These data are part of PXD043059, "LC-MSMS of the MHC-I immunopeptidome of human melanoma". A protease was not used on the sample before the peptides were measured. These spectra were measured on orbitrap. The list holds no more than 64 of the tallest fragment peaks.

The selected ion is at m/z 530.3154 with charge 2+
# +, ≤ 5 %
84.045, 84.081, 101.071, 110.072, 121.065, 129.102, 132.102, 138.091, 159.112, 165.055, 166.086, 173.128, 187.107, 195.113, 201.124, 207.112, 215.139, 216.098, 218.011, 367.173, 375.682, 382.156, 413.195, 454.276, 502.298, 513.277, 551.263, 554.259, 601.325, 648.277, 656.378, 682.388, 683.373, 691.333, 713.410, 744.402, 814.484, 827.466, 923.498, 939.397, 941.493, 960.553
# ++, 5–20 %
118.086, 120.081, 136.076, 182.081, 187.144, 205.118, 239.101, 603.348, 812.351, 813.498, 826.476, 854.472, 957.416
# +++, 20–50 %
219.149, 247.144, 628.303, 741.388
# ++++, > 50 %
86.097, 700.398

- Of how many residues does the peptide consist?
  A total of 9 residues.

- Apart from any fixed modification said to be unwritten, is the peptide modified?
  No, there is none to report.

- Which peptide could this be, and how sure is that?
  VFIPTVREV - 0.99

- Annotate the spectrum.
  84.045 -> immonium E-18 | 86.097 -> immonium L/I | 118.086 -> y1 | 120.081 -> immonium F | 173.128 -> int(TV-28) | 201.124 -> int(TV) | 219.149 -> a2 | 247.144 -> b2 | 454.276 -> int(PTVR) | 502.298 -> y4 | 603.348 -> y5 | 682.388 -> y6-18 | 683.373 -> y6-17 | 700.398 -> y6 | 813.498 -> b7 | 960.553 -> y8

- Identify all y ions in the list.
  y1, y4, y5, y6 and y8.

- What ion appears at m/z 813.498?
  Peak at m/z 813.498, assigned b7: the first 7 residues (VFIPTVR), charge 1+.